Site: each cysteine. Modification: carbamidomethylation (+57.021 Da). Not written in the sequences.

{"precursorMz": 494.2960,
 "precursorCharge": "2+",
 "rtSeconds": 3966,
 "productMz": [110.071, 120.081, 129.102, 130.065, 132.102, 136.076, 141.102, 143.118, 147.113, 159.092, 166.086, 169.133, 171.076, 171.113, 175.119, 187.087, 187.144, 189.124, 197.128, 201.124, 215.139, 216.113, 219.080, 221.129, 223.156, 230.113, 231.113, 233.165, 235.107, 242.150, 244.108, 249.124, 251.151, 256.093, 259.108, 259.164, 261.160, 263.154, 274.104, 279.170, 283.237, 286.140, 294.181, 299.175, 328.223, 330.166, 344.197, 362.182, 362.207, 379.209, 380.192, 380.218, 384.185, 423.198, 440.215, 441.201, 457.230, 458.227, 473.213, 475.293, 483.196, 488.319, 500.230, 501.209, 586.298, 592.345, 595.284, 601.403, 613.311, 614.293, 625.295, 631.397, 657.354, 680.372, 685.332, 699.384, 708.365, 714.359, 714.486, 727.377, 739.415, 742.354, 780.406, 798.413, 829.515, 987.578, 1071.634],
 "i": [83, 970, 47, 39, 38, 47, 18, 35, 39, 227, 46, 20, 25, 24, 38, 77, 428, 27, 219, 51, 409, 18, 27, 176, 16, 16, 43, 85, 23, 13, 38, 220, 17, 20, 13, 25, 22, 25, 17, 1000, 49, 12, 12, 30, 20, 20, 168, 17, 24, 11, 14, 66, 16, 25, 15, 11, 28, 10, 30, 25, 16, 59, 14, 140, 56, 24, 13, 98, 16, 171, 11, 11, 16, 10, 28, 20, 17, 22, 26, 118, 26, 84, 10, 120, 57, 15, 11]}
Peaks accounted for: 175.119 is y1, 256.093 is b3-H2O, 274.104 is b3, 488.319 is y4, 601.403 is y5, 714.486 is y6, 829.515 is y7, 987.578 is precursor
Putative peptide: GTDILSIIR (prob. 90%)
Chemical formula: C43H78N12O14 | Mass error: +1.4 ppm | Share of listed intensity explained: 5% | Cleavages seen: 5 of 8 | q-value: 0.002 | Residues whose order the peaks leave open: G1-T2, S6-I8

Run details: Protease for the digest: trypsin. Run on Orbitrap Exploris 480.